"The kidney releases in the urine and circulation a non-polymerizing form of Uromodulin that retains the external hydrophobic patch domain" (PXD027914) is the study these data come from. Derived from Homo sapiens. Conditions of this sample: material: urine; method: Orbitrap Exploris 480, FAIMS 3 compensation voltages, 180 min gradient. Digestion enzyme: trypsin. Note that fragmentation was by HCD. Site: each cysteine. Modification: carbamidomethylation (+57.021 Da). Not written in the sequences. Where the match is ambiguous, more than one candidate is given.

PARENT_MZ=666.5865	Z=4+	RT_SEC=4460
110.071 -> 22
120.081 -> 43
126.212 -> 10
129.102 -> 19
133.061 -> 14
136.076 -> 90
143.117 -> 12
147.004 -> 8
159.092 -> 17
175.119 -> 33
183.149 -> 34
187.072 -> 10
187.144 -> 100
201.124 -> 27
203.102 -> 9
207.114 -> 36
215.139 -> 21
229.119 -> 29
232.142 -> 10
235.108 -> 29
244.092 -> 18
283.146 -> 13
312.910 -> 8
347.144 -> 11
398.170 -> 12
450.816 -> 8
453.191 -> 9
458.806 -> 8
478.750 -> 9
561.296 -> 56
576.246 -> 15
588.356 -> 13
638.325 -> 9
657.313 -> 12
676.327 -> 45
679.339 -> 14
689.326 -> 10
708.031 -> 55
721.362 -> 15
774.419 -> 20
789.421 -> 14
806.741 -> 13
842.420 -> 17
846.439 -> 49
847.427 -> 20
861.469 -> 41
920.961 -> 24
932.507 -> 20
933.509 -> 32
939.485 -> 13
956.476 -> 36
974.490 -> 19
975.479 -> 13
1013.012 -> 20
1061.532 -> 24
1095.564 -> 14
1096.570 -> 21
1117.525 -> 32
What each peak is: y1 +R 175.119 | y5 561.296 | y6 +D 676.327 | y7 +L 789.421 | y8 +G 846.439 | y9 +Q 974.490 | y17^2 920.961 | y18^2 +A 956.476 | y19^2 +L 1013.012 | y20^2 +P 1061.532 | y20^3 708.031 | b2 +LD 229.119 | b12 1095.564 | y9-18^2 478.750 | a2 201.124
Best match: LDQGGAPLAGTNKETTIQGLDGLSER with a sodium ion in place of a proton (+21.982 Da); the site is not settled [tentative]
Precursor neutral mass: 2662.317 Da